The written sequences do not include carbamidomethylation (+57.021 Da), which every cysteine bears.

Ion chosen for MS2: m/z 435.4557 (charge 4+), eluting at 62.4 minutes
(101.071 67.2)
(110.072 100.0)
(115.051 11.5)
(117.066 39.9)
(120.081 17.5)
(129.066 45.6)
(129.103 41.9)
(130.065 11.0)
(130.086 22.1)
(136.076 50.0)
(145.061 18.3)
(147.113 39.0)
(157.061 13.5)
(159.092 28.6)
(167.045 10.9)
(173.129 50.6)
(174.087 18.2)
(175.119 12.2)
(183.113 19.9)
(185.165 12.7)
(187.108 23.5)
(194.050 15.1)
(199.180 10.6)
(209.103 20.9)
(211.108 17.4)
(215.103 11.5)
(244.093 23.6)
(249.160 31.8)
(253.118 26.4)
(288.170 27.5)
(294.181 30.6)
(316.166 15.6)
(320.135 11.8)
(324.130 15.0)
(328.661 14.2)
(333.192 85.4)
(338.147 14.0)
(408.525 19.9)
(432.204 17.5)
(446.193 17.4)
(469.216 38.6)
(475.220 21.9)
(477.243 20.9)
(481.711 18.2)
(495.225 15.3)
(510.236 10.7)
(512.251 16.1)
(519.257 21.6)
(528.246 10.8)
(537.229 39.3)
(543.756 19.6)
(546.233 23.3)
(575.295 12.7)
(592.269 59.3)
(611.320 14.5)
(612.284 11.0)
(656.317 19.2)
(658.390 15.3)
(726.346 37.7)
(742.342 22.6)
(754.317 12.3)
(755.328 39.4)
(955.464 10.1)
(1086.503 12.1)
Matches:
  NSIEAHMEAVHADWK via the M+1 peak (90%)
Mods: none | Molecular formula: C75H112N22O24S | Calculated mass: 1736.7941 Da | Intensity explained: 35% | From protein: Periplakin (PPL, O60437) | Taxon: Homo sapiens | Precursor neutral mass: 1737.794 Da (M+1 peak)
Fragment annotation: 110.072 immonium H, 129.103 y1-H2O, 130.086 y1-NH3, 147.113 y1, 159.092 immonium W, 174.087 a2, 316.166 y2-NH3, 320.135 internal-EAH-H2O, 324.130 internal-HAD, 328.661 y5^2, 333.192 y2, 338.147 internal-EAH, 408.525 y10^3, 432.204 y11^3, 475.220 y12^3, 519.257 y4, 543.756 y9^2, 612.284 y10^2, 656.317 y5, 955.464 y8, 1086.503 y9

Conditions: Sample source (organism): Homo sapiens. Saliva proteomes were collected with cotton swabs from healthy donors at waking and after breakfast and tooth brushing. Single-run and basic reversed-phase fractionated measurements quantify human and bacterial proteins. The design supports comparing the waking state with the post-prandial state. Sample details: material: saliva; clinical group: healthy; fraction: 5. Peptides were produced with trypsin as the protease. Peptide fragmentation: HCD.